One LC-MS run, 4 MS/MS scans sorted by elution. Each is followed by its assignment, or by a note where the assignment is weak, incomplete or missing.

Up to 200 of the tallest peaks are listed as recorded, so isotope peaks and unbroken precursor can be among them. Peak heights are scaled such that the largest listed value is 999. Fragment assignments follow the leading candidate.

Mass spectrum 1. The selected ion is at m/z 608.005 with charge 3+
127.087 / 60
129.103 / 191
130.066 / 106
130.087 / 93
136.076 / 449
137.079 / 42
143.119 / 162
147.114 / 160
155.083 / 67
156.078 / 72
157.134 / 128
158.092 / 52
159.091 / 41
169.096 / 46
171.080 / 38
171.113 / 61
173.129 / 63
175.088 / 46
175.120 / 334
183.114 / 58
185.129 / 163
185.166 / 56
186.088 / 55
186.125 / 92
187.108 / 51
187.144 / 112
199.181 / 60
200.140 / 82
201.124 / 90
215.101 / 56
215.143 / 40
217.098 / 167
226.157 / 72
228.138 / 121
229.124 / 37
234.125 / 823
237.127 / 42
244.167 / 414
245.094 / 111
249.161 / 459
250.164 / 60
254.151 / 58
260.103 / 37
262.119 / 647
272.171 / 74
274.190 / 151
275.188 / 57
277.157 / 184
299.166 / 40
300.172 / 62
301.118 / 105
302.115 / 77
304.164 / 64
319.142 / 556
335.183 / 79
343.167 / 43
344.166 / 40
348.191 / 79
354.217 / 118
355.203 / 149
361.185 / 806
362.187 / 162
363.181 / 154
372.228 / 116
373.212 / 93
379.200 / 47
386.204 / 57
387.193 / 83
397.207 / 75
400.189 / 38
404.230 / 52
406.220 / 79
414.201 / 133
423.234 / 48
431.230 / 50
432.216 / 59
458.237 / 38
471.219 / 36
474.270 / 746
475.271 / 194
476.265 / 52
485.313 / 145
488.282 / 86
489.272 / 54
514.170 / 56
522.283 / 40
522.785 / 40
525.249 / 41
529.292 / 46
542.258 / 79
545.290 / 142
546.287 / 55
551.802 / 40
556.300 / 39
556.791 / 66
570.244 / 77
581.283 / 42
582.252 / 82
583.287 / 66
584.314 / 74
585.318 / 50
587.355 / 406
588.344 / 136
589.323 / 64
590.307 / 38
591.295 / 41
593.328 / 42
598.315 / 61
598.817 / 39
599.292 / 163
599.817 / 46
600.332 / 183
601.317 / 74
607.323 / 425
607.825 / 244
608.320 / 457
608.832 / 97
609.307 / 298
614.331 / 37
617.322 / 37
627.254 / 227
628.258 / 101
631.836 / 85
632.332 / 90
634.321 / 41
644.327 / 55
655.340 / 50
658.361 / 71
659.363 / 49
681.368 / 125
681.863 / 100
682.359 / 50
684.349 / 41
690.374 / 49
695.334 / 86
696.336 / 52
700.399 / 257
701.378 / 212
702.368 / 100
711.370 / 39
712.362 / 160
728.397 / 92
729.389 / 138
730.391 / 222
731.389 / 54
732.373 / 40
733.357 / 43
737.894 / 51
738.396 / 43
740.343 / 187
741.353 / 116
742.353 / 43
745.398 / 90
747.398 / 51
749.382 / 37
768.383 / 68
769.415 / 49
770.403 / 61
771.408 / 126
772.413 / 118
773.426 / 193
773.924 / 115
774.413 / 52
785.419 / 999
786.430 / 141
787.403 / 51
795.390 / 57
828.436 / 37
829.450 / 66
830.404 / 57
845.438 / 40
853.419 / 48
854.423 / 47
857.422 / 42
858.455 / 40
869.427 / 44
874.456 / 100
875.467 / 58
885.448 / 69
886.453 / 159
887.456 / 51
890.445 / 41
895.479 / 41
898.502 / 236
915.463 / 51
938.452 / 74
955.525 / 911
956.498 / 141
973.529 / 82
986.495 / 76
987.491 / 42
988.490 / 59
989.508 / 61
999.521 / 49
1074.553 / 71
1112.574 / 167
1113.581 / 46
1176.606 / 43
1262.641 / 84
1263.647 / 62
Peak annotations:
129.103 → y1-H2O
130.066 → y2-NH3^2
130.087 → y1-NH3
136.076 → immonium Y
137.079 → immonium Y+i
147.114 → y1
187.108 → y3^2
249.161 → a2
250.164 → a2+i
277.157 → b2
348.191 → b3
355.203 → y3-H2O
373.212 → y3
631.836 → y11^2
632.332 → y11^2+i
681.368 → y12^2
728.397 → y6-NH3
729.389 → y13-NH3^2
737.894 → y13^2
738.396 → y13^2+i
745.398 → y6
773.426 → y14^2
773.924 → y14^2+i
829.450 → b15-H2O^2
857.422 → y7-NH3
874.456 → y7
955.525 → y8-H2O
956.498 → y8-NH3
973.529 → y8
1074.553 → y9
1262.641 → y11
1263.647 → y11+i
Leading candidate: YIAIVSTTVETK(+14.02)EPEK
Confidence in the match: tentative
Lower-ranked matches: YIAIVSTTVETKE(+14.02)PEK (speculative); YIAIVSTTVE(+14.02)TKEPEK (speculative); YIAIVSTTVETK(+14.02)EEPK (speculative)

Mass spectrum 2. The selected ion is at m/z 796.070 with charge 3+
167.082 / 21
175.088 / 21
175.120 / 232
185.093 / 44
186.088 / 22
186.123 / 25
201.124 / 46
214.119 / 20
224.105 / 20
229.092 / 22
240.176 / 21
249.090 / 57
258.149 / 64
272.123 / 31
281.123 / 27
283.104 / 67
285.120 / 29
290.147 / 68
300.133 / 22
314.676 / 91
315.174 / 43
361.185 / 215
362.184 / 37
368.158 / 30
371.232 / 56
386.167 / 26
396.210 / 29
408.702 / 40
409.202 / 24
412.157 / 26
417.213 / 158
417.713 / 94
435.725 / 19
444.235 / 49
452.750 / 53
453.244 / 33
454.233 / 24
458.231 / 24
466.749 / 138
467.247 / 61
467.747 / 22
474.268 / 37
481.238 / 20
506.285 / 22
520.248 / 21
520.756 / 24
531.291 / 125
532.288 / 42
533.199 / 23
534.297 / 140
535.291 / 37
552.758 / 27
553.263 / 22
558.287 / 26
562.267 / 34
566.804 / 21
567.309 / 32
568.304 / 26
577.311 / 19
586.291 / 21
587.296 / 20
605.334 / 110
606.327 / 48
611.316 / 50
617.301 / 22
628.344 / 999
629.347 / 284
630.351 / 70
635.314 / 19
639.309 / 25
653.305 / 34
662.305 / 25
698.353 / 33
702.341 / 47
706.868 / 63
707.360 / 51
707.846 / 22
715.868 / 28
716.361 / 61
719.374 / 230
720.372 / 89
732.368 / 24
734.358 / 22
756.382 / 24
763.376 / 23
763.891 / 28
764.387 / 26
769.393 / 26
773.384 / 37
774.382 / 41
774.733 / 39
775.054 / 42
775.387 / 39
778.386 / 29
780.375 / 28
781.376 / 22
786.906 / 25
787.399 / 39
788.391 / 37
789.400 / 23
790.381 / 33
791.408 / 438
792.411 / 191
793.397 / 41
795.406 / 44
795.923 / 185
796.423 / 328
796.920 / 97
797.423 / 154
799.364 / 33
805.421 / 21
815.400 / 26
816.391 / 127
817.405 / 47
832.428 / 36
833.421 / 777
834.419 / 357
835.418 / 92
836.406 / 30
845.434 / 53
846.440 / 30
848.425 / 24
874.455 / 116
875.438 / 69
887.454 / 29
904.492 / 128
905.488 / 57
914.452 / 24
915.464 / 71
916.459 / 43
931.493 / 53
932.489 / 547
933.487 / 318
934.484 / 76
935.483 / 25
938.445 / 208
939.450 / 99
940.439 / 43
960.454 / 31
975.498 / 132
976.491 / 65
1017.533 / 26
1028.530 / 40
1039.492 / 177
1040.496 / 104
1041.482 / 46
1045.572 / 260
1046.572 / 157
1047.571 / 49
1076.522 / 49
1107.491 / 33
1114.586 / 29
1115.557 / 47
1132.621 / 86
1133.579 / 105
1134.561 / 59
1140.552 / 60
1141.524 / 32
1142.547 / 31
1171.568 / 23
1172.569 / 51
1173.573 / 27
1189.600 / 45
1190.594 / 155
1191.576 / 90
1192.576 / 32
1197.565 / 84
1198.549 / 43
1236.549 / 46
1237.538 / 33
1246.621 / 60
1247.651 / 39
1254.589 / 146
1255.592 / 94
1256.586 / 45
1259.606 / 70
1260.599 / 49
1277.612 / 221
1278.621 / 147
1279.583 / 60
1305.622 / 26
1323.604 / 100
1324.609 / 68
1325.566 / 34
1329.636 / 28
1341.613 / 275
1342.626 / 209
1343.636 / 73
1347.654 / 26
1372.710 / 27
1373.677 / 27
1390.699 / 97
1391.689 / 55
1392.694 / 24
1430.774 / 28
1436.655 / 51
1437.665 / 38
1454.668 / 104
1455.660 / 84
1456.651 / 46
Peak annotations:
175.120 → y1
186.088 → int(AN)
186.123 → int(NV-CO)
201.124 → int(LS)
214.119 → int(NV)
229.092 → int(NN)
249.090 → int(TM(+15.99))
258.149 → b2
290.147 → y2
300.133 → int(ANN)
314.676 → y6^2
315.174 → y6^2+i
361.185 → y3
362.184 → y3+i
371.232 → b3
396.210 → y7^2
408.702 → b7-NH3^2
409.202 → b7-NH3^2+i
412.157 → int(TM(+15.99)Y)
417.213 → b7^2
417.713 → b7^2+i
454.233 → int(PGIAD)
458.231 → b8-NH3^2
466.749 → b8^2
467.247 → b8^2+i
467.747 → b8^2+2i
474.268 → y4
520.248 → y9^2
531.291 → y5
534.297 → b4
558.287 → b10-NH3^2
562.267 → y10-NH3^2
566.804 → b10^2
605.334 → b5
611.316 → y6-NH3
628.344 → y6
629.347 → y6+i
630.351 → y6+2i
662.305 → y13-H2O^2
702.341 → b6-NH3
715.868 → b14-H2O^2
716.361 → b14-NH3^2
719.374 → b6
720.372 → b6+i
774.382 → y7-NH3
774.733 → precursor-CH4SO^3
775.387 → y7-NH3+i
790.381 → precursor-NH3^3
791.408 → y7
792.411 → y7+i
805.421 → a7
815.400 → b7-H2O
816.391 → b7-NH3
833.421 → b7
834.419 → b7+i
835.418 → b7+2i
904.492 → a8
905.488 → a8+i
915.464 → b8-NH3
916.459 → b8-NH3+i
932.489 → b8
933.487 → b8+i
934.484 → b8+2i
935.483 → b8+3i
938.445 → y8
939.450 → y8+i
975.498 → y9-CH4SO
1039.492 → y9
1040.496 → y9+i
1045.572 → b9
1046.572 → b9+i
1047.571 → b9+2i
1114.586 → b10-H2O
1140.552 → y10
1197.565 → y11
1254.589 → y12
1255.592 → y12+i
1256.586 → y12+2i
1277.612 → y13-CH4SO
1278.621 → y13-CH4SO+i
1323.604 → y13-H2O
1324.609 → y13-H2O+i
1341.613 → y13
1342.626 → y13+i
1343.636 → y13+2i
1390.699 → y14-CH4SO
Leading candidate: K(+14.02)DLYANNVLSGGTTM(+15.99)YPGIADR
Confidence in the match: fair
Lower-ranked matches: KD(+14.02)LYANNVLSGGTTM(+15.99)YPGIADR (speculative)
The fragments leave the site open.

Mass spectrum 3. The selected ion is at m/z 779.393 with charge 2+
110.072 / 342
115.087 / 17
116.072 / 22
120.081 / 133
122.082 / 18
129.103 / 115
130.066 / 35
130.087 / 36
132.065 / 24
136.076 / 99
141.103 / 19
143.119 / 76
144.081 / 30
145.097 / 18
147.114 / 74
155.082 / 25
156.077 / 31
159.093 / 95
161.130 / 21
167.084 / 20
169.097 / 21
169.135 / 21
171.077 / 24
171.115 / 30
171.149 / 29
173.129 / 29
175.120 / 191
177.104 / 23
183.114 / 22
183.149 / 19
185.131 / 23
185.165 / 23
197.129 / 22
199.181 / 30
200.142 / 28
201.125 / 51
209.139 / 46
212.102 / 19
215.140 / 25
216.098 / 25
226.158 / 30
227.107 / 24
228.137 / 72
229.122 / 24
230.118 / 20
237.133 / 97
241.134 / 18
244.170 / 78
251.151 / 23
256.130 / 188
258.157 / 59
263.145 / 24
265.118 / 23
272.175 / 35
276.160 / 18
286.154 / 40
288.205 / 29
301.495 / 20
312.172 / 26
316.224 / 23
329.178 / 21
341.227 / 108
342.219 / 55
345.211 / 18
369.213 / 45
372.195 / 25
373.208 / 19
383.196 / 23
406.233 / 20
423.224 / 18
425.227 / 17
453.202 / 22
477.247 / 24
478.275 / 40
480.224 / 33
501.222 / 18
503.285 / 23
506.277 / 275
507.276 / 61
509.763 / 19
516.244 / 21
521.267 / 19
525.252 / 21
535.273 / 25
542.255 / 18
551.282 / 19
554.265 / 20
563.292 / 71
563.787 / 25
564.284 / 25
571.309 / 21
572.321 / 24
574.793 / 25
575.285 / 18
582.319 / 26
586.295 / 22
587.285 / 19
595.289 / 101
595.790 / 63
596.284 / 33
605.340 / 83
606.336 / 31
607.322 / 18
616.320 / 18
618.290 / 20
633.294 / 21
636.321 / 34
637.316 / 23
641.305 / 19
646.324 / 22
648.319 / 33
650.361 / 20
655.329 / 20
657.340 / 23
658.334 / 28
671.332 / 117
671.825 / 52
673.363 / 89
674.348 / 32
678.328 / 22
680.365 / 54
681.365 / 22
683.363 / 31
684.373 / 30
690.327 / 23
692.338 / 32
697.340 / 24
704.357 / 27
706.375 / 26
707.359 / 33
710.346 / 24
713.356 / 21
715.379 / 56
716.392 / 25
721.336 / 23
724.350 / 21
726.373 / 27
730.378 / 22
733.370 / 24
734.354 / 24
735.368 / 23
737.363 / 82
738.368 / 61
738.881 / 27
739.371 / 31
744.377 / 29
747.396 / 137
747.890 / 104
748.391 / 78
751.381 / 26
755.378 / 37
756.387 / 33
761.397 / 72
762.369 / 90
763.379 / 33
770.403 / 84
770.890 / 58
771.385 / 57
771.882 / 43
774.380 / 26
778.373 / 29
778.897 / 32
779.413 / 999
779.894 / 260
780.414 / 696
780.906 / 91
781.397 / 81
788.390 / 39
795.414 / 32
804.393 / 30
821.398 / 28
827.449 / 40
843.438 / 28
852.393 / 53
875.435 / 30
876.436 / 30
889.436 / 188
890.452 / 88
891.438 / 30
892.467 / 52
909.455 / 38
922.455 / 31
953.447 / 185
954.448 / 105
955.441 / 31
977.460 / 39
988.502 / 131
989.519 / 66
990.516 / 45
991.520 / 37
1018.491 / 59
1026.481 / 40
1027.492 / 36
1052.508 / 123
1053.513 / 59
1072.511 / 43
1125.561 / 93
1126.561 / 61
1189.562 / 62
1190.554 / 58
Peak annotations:
110.072 → immonium H
175.120 → y1
228.137 → a2
256.130 → b2
258.157 → y2-H2O
369.213 → b3
478.275 → a4
480.224 → y4
506.277 → b4
507.276 → b4+i
572.321 → y6-CH4SO
595.289 → y11^2
595.790 → y11^2+i
605.340 → b5
633.294 → b12-NH3^2
636.321 → y6
673.363 → y7-CH4SO
692.338 → b13^2
706.375 → b6
737.363 → y7
738.368 → y7+i
739.371 → y7+2i
747.396 → precursor-CH4SO^2
770.890 → precursor-NH3^2
788.390 → y8-CH4SO
804.393 → b7-NH3
852.393 → y8
889.436 → y9-CH4SO
922.455 → b8
953.447 → y9
954.448 → y9+i
1052.508 → y10
1053.513 → y10+i
1125.561 → y11-CH4SO
1126.561 → y11-CH4SO+i
1189.562 → y11
Leading candidate: (+27.99)-NLLHVTDTGVGM(+15.99)TR
Confidence in the match: good
Lower-ranked matches: -
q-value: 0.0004

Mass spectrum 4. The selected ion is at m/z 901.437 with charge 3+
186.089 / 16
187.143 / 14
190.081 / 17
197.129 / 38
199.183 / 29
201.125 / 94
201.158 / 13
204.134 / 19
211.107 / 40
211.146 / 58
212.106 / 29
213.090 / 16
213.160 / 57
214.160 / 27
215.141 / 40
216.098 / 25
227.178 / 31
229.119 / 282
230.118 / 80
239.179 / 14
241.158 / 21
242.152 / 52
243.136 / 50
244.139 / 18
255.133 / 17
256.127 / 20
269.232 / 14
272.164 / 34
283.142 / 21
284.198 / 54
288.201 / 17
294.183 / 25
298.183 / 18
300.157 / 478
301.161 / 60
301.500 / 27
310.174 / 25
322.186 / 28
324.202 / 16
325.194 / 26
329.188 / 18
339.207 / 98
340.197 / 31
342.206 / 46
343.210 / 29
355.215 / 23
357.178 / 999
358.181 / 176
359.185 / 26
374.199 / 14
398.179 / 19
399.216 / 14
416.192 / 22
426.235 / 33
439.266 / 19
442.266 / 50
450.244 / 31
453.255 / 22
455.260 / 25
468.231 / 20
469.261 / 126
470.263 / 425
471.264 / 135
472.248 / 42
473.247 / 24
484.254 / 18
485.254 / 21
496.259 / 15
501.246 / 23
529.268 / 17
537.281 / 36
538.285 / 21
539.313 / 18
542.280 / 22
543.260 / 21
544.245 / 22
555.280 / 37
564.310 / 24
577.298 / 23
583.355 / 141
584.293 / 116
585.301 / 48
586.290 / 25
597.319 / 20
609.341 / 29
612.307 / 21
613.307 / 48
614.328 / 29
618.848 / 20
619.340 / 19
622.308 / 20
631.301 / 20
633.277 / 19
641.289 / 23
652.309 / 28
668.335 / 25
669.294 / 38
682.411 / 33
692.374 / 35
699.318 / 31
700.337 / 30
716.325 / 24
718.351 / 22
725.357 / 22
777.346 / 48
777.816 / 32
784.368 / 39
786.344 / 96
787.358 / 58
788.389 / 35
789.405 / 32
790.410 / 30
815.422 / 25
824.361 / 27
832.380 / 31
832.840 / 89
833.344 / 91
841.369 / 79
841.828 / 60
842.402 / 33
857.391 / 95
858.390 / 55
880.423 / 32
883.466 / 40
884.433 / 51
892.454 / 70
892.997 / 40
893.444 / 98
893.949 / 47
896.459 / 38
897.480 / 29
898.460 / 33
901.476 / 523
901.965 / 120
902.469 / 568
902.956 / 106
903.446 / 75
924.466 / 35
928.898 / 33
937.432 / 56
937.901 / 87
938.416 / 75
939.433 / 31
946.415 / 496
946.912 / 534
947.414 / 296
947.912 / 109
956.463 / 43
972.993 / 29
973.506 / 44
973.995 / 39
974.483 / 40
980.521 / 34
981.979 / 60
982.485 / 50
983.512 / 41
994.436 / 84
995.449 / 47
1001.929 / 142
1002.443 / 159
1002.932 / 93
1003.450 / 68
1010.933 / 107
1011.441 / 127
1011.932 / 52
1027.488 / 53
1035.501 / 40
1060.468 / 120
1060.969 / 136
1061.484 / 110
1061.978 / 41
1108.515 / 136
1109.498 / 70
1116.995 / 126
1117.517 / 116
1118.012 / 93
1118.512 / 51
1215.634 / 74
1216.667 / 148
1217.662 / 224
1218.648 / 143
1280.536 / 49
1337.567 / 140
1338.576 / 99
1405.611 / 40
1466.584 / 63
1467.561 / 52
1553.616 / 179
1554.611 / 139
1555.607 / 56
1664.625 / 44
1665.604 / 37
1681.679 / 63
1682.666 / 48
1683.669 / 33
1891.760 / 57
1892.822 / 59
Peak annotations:
199.183 → int(II-CO)
201.125 → a2
211.107 → b2-H2O
211.146 → int(PI)
213.160 → int(IV)
216.098 → int(QS)
227.178 → int(II)
229.119 → b2
242.152 → int(IQ)
272.164 → a3
284.198 → int(GII)
300.157 → b3
301.161 → b3+i
322.186 → y2
342.206 → int(IVE)
357.178 → b4
358.181 → b4+i
359.185 → b4+2i
426.235 → int(PIQS)
442.266 → a5
469.261 → y3
470.263 → b5
471.264 → b5+i
555.280 → int(PIQSE)
583.355 → b6
584.293 → y4
585.301 → y4+i
669.294 → y12^2
682.411 → b7
699.318 → y5
786.344 → y6
832.840 → y15-NH3^2
833.344 → y15-NH3^2+i
857.391 → y7
858.390 → y7+i
937.901 → y17-NH3^2
946.415 → y17^2
946.912 → y17^2+i
947.414 → y17^2+2i
947.912 → y17^2+3i
994.436 → y8
1001.929 → y18-H2O^2
1010.933 → y18^2
1011.441 → y18^2+i
1060.468 → y19^2
1060.969 → y19^2+i
1108.515 → b22-H2O^2
1116.995 → y20^2
1117.517 → b22^2
1118.012 → b22^2+i
1118.512 → b22^2+2i
1280.536 → y11
1337.567 → y12
1338.576 → y12+i
1466.584 → y13
1553.616 → y14
1554.611 → y14+i
1555.607 → y14+2i
1664.625 → y15-NH3
1681.679 → y15
Leading candidate: (+27.99)-TVAGIIVEPIQSEGGDNHASDDFFR
Confidence in the match: good
Lower-ranked matches: -
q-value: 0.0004

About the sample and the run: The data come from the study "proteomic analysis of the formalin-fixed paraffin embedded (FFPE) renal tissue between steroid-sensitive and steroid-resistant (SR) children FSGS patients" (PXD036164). This one is from Homo sapiens. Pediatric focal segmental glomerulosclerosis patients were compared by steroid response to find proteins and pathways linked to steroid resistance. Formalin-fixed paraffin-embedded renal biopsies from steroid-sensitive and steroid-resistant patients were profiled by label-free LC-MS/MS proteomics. FFPE sections deparaffinized (xylene, ethanol series), lysed/reduced/alkylated at 99°C, trypsin digested, C18 desalted; EASY-nLC 1200 C18 75 min gradient on Q Exactive HF-X, DDA, HCD. Recorded for this sample: material: kidney biopsy, formalin-fixed paraffin-embedded; clinical group: focal segmental glomerulosclerosis (children). Digestion was done with trypsin. Peptides were fragmented with HCD.